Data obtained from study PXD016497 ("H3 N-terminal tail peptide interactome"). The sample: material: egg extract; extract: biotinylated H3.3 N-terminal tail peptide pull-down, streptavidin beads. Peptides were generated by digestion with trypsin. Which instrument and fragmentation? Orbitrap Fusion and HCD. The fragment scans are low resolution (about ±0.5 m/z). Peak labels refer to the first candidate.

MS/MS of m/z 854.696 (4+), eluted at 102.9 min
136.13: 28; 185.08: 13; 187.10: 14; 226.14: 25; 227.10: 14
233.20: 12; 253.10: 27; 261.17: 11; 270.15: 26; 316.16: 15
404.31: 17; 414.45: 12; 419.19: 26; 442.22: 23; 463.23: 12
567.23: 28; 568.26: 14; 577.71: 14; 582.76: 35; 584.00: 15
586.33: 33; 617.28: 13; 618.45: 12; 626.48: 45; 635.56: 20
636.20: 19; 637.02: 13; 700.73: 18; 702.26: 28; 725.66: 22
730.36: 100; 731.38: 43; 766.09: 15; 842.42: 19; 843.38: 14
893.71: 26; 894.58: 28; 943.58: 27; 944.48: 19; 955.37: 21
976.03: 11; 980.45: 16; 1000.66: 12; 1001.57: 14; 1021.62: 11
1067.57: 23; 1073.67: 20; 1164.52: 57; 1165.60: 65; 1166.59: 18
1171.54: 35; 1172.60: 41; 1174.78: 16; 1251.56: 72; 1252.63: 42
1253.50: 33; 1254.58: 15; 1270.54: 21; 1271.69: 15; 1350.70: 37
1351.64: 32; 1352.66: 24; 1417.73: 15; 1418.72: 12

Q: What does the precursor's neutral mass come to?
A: In daltons, 3414.755, from (m/z − 1.00728) × 4.

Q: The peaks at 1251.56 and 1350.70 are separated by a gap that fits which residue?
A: The two peaks differ by 99.14; this matches valine (V), residue mass 99.07.

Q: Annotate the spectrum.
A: y3 (404.31), y5 (617.28), y8 (980.45), y9 (1067.57), y10 (1164.52), y10^2+ (582.76), y11 (1251.56), y11^2+ (626.48), y12 (1350.70), y15^2+ (842.42), y17^2+ (943.58), y19^2+ (1073.67), b2 (270.15), b5 (567.23), b6 (730.36), b7^2+ (414.45), b8 (955.37), b10 (1171.54), b10^2+ (586.33), b11 (1270.54), b12 (1417.73), b13^2+ (766.09), b2-NH3 (253.10), b4-NH3 (463.23), b5 isotope (568.26), b6 isotope (731.38), y11 isotope (1252.63), b11 isotope (1271.69), y12 isotope (1351.64), b12 isotope (1418.72)

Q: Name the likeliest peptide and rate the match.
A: LRPLSYPQTDVFLVCFSVVSPSSFENVKEK
Confidence in the match: almost certain

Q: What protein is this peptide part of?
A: Cell division control protein 42 homolog (cdc42.S, A0A1L8FGB8), residues 67 to 96 (other genes whose proteins hold it: 1).

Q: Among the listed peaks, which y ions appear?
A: y3, y5, y8, y9, y10, y11, y12, y15, y17 and y19.

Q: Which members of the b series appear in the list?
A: b2, b5, b6, b7, b8, b10, b11, b12 and b13.